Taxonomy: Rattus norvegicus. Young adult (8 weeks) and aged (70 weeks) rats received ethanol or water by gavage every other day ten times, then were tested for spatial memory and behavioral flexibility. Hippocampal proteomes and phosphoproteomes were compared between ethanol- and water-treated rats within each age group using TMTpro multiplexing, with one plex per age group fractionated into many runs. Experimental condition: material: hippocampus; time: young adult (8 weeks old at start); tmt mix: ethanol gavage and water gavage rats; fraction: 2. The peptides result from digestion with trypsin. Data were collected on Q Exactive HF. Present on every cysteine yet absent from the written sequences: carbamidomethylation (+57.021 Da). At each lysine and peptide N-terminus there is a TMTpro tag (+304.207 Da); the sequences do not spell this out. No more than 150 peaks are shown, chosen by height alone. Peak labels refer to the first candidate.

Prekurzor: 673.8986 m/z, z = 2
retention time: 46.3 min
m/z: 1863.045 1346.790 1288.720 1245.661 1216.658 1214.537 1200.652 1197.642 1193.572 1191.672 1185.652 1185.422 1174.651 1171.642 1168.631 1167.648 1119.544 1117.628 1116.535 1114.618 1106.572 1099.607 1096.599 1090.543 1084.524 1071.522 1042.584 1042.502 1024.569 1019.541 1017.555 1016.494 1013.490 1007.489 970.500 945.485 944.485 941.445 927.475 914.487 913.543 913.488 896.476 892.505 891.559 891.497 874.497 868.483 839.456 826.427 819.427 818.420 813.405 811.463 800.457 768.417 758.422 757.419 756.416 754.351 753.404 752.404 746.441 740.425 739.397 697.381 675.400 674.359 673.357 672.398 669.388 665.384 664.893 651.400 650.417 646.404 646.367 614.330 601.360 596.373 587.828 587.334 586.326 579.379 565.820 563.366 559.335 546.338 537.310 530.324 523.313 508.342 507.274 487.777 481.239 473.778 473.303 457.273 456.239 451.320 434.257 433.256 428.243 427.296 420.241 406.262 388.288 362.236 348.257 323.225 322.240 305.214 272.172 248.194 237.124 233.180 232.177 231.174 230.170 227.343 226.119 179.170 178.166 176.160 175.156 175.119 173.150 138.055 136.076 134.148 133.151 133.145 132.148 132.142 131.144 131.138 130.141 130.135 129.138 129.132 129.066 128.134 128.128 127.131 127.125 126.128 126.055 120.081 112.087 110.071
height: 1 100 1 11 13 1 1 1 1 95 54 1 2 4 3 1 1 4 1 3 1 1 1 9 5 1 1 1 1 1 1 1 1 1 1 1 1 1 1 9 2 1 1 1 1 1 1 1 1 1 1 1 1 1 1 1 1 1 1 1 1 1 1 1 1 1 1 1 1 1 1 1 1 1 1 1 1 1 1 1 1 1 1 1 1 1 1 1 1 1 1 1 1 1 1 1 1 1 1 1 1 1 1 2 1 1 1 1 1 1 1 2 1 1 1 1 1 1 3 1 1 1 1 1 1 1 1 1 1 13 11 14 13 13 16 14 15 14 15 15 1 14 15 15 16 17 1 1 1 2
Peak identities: 126.128 -> tag reporter; 127.125 -> tag reporter; 127.131 -> tag reporter; 128.128 -> tag reporter; 128.134 -> tag reporter; 129.132 -> tag reporter; 129.138 -> tag reporter; 130.135 -> tag reporter; 130.141 -> tag reporter; 131.138 -> tag reporter; 131.144 -> tag reporter; 132.142 -> tag reporter; 132.148 -> tag reporter; 133.145 -> tag reporter; 133.151 -> tag reporter; 134.148 -> tag reporter; 305.214 -> cleaved tag; 428.243 -> a1; 451.320 -> y1; 456.239 -> b1; 508.342 -> y2; 579.379 -> y3; 650.417 -> y4; 664.893 -> precursor-18^2+; 665.384 -> precursor-17^2+; 669.388 -> a3; 697.381 -> b3; 740.425 -> a4; 768.417 -> b4; 811.463 -> a5; 839.456 -> b5; 868.483 -> a6; 891.559 -> y6; 896.476 -> b6; 1346.790 -> precursor
Likeliest peptide: ELQAAGK with a sodium ion in place of a proton (+21.982 Da) (unlocalised)
ID confidence: doubtful